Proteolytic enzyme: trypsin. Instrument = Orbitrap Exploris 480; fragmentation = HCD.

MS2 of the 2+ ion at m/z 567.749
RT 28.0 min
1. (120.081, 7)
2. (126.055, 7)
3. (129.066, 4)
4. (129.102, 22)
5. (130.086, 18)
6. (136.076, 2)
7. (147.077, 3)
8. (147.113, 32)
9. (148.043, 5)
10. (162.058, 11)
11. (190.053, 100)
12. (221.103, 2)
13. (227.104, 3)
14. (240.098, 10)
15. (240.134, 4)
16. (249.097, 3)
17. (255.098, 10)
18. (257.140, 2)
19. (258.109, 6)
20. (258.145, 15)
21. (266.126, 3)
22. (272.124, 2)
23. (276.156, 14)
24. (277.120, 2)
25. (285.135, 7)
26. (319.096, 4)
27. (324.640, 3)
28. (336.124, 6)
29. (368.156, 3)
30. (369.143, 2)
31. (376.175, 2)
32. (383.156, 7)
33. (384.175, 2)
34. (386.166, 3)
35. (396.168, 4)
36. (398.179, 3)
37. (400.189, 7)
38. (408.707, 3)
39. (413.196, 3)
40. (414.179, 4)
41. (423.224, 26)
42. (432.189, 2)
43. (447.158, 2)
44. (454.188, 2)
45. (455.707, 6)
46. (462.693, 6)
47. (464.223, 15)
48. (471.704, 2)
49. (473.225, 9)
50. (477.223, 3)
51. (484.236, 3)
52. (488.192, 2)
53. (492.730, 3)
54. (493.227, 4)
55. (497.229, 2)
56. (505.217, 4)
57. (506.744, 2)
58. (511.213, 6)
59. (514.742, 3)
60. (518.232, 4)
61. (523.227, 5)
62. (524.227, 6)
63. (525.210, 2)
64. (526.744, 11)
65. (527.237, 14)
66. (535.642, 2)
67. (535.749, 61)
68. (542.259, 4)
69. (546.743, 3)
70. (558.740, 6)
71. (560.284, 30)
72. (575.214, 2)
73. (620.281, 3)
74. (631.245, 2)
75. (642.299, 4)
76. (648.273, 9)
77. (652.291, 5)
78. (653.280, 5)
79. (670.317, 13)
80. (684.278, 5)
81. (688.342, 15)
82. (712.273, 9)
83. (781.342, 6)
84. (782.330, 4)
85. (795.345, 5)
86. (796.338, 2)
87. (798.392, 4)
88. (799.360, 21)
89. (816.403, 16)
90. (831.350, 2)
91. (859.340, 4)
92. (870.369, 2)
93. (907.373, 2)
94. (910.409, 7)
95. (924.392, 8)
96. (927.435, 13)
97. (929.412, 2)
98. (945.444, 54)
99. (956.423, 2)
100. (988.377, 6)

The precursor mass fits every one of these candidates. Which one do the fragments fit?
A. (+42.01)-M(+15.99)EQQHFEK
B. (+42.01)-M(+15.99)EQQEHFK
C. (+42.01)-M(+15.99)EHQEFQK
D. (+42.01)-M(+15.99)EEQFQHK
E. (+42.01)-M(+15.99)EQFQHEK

Chosen: A ((+42.01)-M(+15.99)EQQHFEK). In terms of matched b and y ions, the counts are 16 for A, 12 for B, 8 for C, 8 for D and 12 for E.

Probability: 99%
Interpreted peaks:
y1 +K: 147.113
y2 +E: 276.156
y3 +F: 423.224
y4 +H: 560.284
y5 +Q: 688.342
y6 +Q: 816.403
y6(2+): 408.707
y7 +E: 945.444
y7(2+): 473.225
b1 +(+42.01)-M(+15.99): 190.053
b2 +E: 319.096
b3 +Q: 447.158
b4 +Q: 575.214
b5 +H: 712.273
b6 +F: 859.340
b7 +E: 988.377
y1-H2O: 129.102
y1-NH3: 130.086
y2-H2O: 258.145
y6-H2O: 798.392
y6-NH3(2+): 400.189
y7-H2O: 927.435
y7-H2O(2+): 464.223
b2-CH4SO: 255.098
b3-CH4SO: 383.156
b4-CH4SO: 511.213
b5-CH4SO: 648.273
b6-CH4SO: 795.345
b7-CH4SO: 924.392
a1: 162.058
a5: 684.278
a6: 831.350
prec-CH4SO(2+): 535.749
prec-H2O(2+): 558.740
internal-EQ-H2O: 240.098
internal-HF-CO: 257.140
internal-EQ: 258.109
internal-QH: 266.126
internal-FE: 277.120
internal-HF: 285.135
internal-EQQ-H2O: 368.156
internal-EQQ: 386.166
internal-HFE-H2O: 396.168
internal-QHF: 413.196
internal-HFE: 414.179
internal-EQQH: 523.227
immonium F: 120.081